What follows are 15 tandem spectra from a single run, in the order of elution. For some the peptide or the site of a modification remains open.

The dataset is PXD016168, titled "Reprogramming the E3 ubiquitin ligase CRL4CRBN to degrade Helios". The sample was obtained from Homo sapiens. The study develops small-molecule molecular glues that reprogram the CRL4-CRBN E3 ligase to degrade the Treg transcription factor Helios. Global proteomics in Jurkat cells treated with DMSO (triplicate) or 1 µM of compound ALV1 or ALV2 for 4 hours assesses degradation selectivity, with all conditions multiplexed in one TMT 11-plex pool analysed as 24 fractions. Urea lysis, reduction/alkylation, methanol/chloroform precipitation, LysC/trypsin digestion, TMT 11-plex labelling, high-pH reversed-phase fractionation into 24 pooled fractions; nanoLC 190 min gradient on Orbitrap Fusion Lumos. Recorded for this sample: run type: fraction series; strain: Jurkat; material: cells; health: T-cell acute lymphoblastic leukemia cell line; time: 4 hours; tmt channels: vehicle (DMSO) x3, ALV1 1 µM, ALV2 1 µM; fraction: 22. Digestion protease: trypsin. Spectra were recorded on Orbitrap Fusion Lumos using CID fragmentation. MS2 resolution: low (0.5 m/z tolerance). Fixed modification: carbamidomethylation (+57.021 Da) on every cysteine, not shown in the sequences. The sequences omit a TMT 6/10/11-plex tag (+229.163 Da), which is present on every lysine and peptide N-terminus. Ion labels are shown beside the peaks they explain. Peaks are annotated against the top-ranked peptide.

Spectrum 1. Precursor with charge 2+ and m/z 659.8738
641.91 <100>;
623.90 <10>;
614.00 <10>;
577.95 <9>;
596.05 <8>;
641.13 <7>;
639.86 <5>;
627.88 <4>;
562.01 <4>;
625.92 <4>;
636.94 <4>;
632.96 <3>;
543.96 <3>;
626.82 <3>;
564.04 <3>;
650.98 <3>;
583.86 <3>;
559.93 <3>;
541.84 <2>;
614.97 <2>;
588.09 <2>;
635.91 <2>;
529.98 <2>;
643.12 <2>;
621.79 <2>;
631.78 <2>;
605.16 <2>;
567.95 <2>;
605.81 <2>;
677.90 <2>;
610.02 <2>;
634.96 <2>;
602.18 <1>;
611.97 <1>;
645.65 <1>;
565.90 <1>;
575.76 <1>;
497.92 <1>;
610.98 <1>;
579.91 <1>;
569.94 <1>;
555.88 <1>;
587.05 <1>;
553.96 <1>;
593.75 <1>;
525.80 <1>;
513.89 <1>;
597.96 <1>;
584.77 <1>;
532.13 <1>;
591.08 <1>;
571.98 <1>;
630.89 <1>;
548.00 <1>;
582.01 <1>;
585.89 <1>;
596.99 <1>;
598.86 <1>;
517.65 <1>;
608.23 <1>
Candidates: no reliable match
Precursor neutral mass: 1317.733 Da

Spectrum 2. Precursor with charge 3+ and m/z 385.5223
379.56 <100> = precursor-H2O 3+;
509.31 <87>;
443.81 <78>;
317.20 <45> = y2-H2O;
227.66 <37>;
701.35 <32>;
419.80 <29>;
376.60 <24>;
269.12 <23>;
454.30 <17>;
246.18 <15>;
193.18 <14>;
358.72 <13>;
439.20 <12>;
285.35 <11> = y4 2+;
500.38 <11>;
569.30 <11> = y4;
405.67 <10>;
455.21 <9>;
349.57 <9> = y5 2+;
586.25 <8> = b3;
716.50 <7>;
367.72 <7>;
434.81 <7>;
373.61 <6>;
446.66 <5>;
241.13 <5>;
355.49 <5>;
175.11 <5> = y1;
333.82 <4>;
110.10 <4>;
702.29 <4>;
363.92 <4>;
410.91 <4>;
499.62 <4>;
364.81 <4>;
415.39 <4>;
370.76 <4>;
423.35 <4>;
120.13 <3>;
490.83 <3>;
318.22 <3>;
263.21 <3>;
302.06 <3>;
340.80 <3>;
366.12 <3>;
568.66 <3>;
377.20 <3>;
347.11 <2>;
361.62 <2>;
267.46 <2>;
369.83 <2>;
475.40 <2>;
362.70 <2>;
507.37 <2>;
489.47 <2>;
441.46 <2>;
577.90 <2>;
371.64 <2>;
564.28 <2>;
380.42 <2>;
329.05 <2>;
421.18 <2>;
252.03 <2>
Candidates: {"QVESM[+15.9949]CR": "30%"}
Precursor neutral mass: 1153.545 Da

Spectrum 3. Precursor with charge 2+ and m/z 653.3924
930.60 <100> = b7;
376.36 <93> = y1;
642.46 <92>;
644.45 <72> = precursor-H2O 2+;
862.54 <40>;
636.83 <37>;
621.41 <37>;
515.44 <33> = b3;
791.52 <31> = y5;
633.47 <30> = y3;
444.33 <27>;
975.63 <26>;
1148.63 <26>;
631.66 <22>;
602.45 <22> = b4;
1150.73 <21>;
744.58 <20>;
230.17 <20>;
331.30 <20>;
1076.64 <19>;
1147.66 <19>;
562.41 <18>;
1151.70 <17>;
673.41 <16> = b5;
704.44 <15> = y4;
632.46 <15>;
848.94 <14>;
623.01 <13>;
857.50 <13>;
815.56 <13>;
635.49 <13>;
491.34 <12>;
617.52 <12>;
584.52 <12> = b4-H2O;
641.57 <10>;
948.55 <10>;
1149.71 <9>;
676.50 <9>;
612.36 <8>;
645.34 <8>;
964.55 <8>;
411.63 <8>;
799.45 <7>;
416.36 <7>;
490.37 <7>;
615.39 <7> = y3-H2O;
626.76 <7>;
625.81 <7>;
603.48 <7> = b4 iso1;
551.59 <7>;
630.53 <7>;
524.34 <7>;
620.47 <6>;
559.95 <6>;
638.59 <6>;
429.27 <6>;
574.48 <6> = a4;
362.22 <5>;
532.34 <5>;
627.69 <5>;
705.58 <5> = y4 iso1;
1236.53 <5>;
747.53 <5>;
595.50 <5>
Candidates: {"VVSSAQEK": "35%"}
Precursor neutral mass: 1304.770 Da

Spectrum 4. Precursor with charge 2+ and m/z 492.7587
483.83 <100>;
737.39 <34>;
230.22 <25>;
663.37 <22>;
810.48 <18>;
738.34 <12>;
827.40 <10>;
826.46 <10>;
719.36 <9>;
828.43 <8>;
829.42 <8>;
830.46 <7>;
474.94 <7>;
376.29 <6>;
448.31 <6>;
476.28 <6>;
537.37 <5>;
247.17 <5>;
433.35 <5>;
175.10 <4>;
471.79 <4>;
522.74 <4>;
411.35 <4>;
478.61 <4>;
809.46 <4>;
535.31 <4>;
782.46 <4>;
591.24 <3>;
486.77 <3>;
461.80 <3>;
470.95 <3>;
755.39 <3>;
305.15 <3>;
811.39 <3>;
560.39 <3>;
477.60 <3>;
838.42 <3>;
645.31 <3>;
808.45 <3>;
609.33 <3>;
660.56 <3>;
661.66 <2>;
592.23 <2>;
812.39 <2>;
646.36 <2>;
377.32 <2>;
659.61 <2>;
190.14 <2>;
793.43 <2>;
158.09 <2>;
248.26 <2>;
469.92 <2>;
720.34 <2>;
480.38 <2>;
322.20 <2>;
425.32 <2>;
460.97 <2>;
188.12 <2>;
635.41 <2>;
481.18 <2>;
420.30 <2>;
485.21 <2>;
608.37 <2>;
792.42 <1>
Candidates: not identified
Precursor neutral mass: 983.503 Da

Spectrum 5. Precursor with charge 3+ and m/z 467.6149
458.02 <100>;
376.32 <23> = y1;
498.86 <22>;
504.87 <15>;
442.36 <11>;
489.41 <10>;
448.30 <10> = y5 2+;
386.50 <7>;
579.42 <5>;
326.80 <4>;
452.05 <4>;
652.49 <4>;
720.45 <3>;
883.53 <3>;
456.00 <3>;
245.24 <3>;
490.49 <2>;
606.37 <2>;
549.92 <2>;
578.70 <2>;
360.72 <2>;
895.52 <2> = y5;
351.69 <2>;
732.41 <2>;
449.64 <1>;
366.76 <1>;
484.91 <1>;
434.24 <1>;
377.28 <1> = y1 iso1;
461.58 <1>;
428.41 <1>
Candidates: {"YIFRSEK": "45%"}
Precursor neutral mass: 1399.823 Da

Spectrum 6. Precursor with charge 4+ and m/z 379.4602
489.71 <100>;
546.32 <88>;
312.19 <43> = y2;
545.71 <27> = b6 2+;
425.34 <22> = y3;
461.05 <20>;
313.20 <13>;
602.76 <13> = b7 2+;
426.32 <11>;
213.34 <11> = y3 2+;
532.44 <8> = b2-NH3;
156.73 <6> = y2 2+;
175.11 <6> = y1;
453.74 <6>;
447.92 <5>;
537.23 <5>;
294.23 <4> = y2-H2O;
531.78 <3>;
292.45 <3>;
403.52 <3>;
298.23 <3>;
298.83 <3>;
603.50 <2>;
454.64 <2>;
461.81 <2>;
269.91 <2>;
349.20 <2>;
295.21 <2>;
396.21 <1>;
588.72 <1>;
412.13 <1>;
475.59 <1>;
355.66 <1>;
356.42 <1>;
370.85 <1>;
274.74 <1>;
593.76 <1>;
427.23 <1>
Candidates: {"YRHFQELHR": "60%"}
Precursor neutral mass: 1513.812 Da

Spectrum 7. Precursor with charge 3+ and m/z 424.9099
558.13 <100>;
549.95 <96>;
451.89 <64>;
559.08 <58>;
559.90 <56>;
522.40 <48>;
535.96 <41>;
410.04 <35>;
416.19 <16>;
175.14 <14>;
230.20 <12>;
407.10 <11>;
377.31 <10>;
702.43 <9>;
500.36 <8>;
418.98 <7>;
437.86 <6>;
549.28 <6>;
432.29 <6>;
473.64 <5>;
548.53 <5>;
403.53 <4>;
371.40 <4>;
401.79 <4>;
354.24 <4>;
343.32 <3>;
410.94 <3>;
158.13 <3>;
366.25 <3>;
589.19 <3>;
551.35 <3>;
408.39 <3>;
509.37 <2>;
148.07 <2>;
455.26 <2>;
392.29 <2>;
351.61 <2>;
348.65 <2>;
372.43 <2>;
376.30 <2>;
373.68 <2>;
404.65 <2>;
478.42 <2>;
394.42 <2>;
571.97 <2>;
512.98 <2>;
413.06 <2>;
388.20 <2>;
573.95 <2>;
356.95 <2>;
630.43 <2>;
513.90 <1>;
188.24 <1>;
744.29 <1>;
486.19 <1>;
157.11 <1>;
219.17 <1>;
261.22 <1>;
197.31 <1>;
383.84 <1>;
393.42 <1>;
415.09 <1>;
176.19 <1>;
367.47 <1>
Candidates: no confident match
Precursor neutral mass: 1271.708 Da

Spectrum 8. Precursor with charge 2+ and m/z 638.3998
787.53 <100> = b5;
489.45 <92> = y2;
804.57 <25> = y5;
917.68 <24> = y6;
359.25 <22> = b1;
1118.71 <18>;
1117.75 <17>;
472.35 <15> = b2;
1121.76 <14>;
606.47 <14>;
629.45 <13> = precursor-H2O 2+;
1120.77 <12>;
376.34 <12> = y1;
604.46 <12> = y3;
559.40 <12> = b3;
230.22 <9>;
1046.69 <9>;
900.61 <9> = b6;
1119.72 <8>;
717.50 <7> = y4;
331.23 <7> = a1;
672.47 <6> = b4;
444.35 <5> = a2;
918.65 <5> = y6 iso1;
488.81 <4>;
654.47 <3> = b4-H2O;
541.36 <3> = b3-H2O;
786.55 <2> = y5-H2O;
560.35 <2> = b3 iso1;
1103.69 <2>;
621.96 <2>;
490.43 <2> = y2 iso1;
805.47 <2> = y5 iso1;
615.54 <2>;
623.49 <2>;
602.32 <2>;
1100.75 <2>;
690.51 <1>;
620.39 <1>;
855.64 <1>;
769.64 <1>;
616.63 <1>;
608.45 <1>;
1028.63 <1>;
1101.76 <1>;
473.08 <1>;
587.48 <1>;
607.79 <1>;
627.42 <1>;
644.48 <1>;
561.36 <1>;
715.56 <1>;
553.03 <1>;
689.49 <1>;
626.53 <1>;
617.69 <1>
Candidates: {"EISLDLK": "75%", "ELSLDLK": "15%"}
The I/L forms fit the peaks equally well.
Precursor neutral mass: 1274.785 Da

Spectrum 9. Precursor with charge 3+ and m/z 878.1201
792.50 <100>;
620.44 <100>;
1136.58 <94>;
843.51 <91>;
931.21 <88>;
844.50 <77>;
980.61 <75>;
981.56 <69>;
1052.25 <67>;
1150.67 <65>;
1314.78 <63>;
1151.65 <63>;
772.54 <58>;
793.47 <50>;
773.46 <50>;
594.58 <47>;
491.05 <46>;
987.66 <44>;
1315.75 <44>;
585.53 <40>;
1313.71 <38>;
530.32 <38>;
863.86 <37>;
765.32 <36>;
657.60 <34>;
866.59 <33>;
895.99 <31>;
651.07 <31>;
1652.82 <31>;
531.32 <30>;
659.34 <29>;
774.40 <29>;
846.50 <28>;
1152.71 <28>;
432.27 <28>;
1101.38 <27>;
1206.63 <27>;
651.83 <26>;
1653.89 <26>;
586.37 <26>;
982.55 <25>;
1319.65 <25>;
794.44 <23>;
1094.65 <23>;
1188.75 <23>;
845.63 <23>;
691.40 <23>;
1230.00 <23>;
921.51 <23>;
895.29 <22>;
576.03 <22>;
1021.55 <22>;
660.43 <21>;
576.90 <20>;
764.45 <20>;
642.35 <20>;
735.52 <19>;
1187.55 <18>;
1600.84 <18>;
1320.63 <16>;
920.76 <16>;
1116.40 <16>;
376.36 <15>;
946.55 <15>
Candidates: none found
Precursor neutral mass: 2631.338 Da

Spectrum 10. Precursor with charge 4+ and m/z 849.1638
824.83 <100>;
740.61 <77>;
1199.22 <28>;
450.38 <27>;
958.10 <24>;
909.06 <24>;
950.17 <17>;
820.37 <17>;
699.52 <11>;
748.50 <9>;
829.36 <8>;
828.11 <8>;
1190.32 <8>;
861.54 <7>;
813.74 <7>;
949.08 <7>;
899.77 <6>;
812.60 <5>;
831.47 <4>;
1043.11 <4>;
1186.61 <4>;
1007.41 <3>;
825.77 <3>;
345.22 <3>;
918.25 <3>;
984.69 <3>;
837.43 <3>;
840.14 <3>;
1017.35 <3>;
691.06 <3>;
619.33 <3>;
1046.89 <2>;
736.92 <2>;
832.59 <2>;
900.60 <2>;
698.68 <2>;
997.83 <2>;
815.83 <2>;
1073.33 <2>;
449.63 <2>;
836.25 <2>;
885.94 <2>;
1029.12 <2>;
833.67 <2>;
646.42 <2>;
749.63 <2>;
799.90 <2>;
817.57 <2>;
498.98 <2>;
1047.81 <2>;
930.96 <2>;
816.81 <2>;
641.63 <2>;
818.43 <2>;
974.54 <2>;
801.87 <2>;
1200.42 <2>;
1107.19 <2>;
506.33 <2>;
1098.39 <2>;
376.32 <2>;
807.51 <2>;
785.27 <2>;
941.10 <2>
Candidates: no reliable match
Precursor neutral mass: 3392.626 Da

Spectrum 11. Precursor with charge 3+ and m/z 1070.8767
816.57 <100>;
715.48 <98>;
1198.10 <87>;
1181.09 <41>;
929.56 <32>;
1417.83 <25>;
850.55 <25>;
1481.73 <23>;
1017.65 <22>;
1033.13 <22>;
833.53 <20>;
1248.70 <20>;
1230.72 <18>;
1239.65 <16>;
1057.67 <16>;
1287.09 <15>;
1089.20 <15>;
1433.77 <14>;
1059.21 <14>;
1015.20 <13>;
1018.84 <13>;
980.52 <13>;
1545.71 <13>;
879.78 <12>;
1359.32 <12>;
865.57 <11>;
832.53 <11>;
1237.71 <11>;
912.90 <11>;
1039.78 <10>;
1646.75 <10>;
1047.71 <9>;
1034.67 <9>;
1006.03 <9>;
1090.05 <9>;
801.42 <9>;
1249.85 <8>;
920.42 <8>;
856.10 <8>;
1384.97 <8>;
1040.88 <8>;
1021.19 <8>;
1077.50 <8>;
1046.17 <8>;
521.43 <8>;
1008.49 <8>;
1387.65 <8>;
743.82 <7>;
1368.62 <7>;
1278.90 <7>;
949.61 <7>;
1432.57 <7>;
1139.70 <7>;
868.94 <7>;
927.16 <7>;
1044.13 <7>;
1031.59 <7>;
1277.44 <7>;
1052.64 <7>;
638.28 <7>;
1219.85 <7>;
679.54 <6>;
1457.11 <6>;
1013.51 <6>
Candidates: not identified
Precursor neutral mass: 3209.608 Da

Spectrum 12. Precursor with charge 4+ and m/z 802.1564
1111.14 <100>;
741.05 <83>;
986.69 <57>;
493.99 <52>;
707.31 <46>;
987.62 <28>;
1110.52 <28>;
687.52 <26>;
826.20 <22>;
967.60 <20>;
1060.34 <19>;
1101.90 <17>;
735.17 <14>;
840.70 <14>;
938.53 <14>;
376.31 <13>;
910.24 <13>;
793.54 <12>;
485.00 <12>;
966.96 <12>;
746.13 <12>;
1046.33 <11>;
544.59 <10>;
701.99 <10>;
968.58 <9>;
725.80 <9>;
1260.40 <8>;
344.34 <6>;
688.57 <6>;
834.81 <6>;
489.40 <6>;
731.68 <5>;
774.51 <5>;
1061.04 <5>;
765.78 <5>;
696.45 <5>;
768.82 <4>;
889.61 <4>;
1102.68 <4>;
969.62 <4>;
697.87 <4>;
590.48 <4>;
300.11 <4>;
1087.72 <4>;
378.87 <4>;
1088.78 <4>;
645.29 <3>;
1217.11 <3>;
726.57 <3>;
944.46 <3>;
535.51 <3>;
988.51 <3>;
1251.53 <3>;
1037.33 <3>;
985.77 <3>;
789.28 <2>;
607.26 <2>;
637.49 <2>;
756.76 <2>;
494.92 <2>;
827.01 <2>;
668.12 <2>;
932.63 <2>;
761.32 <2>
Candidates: unassigned
Precursor neutral mass: 3204.596 Da

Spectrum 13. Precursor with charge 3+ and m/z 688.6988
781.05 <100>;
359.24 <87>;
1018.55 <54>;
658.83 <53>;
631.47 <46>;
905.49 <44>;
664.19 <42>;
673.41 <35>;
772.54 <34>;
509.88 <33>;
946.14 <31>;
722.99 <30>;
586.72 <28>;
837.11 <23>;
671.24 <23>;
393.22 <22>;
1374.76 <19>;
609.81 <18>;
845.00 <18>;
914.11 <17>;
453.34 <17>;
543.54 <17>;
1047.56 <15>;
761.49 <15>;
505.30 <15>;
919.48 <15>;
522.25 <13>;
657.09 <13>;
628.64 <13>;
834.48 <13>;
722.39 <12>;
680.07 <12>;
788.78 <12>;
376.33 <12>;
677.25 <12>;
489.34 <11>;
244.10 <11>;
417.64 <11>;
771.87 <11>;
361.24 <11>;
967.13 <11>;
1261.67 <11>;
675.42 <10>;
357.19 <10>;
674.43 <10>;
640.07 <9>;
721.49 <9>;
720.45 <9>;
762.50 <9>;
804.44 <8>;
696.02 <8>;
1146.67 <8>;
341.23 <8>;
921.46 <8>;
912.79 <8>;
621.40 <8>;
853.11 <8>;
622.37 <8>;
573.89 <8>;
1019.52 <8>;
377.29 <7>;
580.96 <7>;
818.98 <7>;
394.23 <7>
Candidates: unknown
Precursor neutral mass: 2063.075 Da

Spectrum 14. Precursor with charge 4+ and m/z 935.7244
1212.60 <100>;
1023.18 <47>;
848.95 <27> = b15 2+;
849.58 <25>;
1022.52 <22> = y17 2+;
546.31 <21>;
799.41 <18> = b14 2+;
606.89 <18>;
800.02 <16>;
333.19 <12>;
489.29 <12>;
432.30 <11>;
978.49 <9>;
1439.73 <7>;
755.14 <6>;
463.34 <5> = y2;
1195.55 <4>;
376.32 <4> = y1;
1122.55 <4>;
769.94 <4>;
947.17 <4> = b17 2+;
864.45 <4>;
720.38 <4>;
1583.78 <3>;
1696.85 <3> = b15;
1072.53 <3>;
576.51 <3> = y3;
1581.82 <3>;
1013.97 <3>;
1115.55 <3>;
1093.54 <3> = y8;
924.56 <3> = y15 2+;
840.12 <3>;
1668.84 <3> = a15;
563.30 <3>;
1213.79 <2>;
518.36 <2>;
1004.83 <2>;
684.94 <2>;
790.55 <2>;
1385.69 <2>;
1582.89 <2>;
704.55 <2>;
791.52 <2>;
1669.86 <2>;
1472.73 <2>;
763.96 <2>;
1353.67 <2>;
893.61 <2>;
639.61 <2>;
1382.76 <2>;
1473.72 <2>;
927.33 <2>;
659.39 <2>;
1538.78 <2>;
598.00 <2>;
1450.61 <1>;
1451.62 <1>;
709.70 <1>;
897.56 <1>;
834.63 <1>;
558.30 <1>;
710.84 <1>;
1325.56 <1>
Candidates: {"TLTSDSSSSCISAAVPVPPCPSSETSESLLSK": "90%"}
Backbone bonds with an ion: 7 of 31; Taxon: Homo sapiens; Precursor neutral mass: 3738.868 Da

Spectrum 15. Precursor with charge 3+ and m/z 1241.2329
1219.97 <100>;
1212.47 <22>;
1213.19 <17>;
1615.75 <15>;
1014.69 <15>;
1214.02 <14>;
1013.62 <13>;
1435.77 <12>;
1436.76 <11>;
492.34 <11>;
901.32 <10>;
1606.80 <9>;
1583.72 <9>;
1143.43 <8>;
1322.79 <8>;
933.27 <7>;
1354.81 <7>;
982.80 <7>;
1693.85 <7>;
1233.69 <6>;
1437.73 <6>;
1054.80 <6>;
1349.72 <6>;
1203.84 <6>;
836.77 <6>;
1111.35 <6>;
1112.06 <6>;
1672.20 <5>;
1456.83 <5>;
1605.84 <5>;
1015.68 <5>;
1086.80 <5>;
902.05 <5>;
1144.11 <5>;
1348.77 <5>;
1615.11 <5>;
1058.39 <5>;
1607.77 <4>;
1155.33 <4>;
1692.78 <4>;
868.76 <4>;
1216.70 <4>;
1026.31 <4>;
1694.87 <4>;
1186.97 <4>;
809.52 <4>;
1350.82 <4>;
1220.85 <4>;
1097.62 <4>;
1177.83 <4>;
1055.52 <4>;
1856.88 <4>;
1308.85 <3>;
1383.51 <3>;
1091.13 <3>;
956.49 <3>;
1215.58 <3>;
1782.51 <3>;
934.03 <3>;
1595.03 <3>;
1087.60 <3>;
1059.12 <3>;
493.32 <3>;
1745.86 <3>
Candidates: none found
Precursor neutral mass: 3720.677 Da